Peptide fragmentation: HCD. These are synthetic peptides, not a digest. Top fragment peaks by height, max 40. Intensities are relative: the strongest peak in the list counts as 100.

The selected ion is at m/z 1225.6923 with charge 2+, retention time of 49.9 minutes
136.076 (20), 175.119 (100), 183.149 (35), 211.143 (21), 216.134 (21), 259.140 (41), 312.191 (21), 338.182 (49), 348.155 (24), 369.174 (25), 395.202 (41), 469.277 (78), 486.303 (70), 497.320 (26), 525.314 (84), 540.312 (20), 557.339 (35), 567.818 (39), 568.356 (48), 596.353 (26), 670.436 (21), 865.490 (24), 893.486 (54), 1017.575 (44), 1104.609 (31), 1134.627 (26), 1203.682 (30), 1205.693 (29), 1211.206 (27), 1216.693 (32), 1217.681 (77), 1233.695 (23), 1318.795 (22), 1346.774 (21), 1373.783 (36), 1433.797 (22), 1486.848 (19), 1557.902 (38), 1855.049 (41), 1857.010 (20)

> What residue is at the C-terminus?
R = arginine.

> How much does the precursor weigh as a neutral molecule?
The neutral mass is 2449.370 Da, from (m/z − 1.00728) × 2.

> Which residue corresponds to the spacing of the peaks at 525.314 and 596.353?
The gap is 71.039, which matches alanine (A), residue mass 71.037.

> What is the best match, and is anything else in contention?
LGPTRAPAEALGVLSPSYLAPLTR - 99%

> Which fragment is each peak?
136.076: immonium Y
175.119: y1
183.149: int PL-CO
211.143: int PL
259.140: y2-NH3
312.191: int PLT
348.155: int PSY
469.277: y4-NH3
486.303: y4
497.320: a5
525.314: b5
540.312: y5-NH3
557.339: y5
567.818: b12++
568.356: a6
596.353: b6
865.490: a9
893.486: b9
1017.575: y9
1104.609: y10
1134.627: b12
1216.693: p-H2O++
1217.681: y11
1233.695: b13
1346.774: b14
1373.783: y13
1433.797: b15
1486.848: y14
1557.902: y15
1855.049: y18

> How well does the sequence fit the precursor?
Expected m/z 1225.6919; deviation +0.3 ppm.